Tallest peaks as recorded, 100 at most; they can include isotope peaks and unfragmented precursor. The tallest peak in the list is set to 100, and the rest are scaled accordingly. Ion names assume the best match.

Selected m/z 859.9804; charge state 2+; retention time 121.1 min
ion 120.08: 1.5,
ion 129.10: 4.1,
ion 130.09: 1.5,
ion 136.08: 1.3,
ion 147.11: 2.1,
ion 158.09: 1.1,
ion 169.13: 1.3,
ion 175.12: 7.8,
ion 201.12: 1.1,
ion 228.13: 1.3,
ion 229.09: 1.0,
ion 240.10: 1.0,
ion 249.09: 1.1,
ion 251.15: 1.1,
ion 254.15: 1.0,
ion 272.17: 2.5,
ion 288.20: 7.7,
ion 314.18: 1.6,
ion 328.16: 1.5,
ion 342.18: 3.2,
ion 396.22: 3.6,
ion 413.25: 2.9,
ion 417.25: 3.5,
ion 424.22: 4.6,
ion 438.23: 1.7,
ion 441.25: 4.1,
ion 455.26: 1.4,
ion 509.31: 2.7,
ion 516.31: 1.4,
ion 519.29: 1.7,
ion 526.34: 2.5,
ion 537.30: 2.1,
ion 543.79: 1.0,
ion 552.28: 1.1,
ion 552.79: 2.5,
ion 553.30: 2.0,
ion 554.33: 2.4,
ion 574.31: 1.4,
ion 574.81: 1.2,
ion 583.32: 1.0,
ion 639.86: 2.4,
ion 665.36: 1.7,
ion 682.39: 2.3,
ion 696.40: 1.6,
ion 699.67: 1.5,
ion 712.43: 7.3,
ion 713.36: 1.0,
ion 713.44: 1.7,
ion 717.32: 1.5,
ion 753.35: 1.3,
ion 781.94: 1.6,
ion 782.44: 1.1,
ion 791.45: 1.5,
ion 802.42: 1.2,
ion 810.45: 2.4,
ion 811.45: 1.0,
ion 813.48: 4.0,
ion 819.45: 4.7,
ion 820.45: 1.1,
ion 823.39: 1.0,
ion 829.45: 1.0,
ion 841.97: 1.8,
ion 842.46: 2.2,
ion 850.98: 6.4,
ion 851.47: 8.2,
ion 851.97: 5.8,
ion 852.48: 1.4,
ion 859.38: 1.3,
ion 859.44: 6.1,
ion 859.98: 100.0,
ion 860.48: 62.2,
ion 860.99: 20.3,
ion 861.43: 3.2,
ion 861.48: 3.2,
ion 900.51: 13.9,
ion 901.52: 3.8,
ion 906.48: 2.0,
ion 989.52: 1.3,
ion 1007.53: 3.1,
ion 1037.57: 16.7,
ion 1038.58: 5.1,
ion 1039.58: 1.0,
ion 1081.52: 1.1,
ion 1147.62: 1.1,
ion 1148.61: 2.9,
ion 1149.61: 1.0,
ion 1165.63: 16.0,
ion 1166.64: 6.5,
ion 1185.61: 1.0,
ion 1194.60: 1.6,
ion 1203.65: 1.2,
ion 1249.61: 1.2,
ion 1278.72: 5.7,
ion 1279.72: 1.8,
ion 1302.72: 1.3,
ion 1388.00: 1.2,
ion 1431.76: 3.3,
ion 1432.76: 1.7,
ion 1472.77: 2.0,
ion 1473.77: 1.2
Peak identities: y1 at 175.12, y2 at 288.20, y3 at 417.25, y4 at 516.31, y6 at 712.43, y7 at 813.48, y8 at 900.51, y9 at 1037.57, y9 2+ at 519.29, y10 at 1165.63, y10 2+ at 583.32, y11 at 1278.72, y11 2+ at 639.86, y12 2+ at 696.40, y14 2+ at 781.94, y15 2+ at 810.45, b4 at 328.16, b5 at 441.25, b6 at 554.33, b7 at 682.39, b8 at 819.45, b9 at 906.48, b10 at 1007.53, b11 2+ at 552.79, b12 at 1203.65, b13 at 1302.72, b14 at 1431.76, y1-NH3 at 158.09, y10-H2O at 1147.62, y10-NH3 at 1148.61, y10-H2O 2+ at 574.31, b5-NH3 at 424.22, b6-NH3 at 537.30, b7-NH3 at 665.36, b8-NH3 at 802.42, b10-H2O at 989.52, b11-H2O 2+ at 543.79, a2 at 129.10, a5 at 413.25, a6 at 526.34, a8 at 791.45, precursor-H2O 2+ at 850.98, precursor-NH3 2+ at 851.47, precursor 2+ at 859.98, int(NL) at 228.13, int(GGN) at 229.09, int(GGNL) at 342.18, b11 2+ isotope at 553.30, y6 isotope at 713.44, y14 2+ isotope at 782.44, b8 isotope at 820.45, precursor-NH3 2+ isotope at 851.97, precursor-NH3 2+ 2nd isotope at 852.48, precursor 2+ isotope at 860.48, precursor 2+ 2nd isotope at 860.99, precursor 2+ 3rd isotope at 861.48, y8 isotope at 901.52, y9 isotope at 1038.58, y9 2nd isotope at 1039.58, y10-NH3 isotope at 1149.61, y10 isotope at 1166.64, y11 isotope at 1279.72, b14 isotope at 1432.76
Likeliest peptide: VGGNLIQHSTPVVELR
Reliability: near certain
Runners-up: none close
Modifications: none; Chemical formula: C75H127N23O23; Theoretical neutral mass: 1717.9475 Da; Mass error: -0.7 ppm; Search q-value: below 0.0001; Order not fixed by the main ion series: G3-N4

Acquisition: The sample was sourced from Drosophila melanogaster. Recorded for this sample: strain: S2R+; material: cells; genotype: control knockdown (lacZ dsRNA). Proteins were subjected to digestion with trypsin. Peptides were fragmented with HCD and the spectra were recorded on Q Exactive Plus.